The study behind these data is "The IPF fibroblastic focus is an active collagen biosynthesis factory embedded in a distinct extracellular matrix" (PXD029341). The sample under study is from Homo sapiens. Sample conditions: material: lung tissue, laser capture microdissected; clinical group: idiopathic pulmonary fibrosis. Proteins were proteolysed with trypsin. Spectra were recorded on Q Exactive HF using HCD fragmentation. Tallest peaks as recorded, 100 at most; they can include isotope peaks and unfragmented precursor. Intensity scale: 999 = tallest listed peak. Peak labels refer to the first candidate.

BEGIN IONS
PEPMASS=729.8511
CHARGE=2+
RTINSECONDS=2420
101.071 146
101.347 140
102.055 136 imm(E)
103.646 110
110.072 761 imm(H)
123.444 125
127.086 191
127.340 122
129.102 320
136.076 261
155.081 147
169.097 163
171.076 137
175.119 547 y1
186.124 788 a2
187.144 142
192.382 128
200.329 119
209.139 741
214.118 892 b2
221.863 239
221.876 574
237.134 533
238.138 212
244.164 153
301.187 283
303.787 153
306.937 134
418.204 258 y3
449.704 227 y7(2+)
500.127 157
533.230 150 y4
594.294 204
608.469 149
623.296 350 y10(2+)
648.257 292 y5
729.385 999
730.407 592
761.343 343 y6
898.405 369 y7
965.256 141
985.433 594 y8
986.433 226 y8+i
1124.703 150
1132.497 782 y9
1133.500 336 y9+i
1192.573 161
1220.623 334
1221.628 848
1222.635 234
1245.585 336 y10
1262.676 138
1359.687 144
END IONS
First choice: NVLFSHLDDNER [confident]
Modified residues: none; Calculated monoisotopic mass: 1457.6899 Da; Matched intensity: 44%; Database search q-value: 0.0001; Species: Homo sapiens; Order not fixed by the main ion series: N1-V2, N10-E11